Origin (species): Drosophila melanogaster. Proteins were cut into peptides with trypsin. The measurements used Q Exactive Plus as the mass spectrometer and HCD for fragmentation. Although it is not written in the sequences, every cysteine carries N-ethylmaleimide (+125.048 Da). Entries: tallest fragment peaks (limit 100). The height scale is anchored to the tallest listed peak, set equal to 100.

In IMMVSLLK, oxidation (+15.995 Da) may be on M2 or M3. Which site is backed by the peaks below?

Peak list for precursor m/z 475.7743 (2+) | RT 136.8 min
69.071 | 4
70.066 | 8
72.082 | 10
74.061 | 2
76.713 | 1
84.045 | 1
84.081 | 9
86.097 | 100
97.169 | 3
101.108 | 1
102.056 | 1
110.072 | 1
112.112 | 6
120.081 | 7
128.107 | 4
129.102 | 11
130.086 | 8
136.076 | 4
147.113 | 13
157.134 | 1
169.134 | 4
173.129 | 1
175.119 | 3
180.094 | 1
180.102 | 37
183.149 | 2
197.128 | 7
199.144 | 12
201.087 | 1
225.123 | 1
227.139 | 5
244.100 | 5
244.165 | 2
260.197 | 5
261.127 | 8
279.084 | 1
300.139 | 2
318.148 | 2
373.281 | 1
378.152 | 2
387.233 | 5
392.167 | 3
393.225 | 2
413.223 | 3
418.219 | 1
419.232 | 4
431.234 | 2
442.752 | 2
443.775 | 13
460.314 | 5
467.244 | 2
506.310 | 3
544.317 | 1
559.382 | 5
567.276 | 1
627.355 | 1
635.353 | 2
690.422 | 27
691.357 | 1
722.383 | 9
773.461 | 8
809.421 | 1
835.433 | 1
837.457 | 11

The site of modification is M2; the peptide is IM[Oxidation]MVSLLK. Ion evidence (b2 at 261.127 and y6 at 690.422) fits M2, not M3.

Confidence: 0.99
Assignments:
72.082 immonium V
84.081 immonium K-NH3
86.097 immonium L/I
101.108 immonium K
129.102 y1-H2O
130.086 y1-NH3
147.113 y1
197.128 b2-CH4SO
260.197 y2
261.127 b2
279.084 internal M[Oxidation]M
300.139 internal MVS-H2O
318.148 internal MVS
373.281 y3
378.152 internal M[Oxidation]MV
387.233 y7-CH4SO(2+)
392.167 b3
419.232 y7(2+)
431.234 internal MVSL
443.775 p-CH4SO(2+)
460.314 y4
559.382 y5
627.355 b6-CH4SO
690.422 y6
691.357 b6
773.461 y7-CH4SO
837.457 y7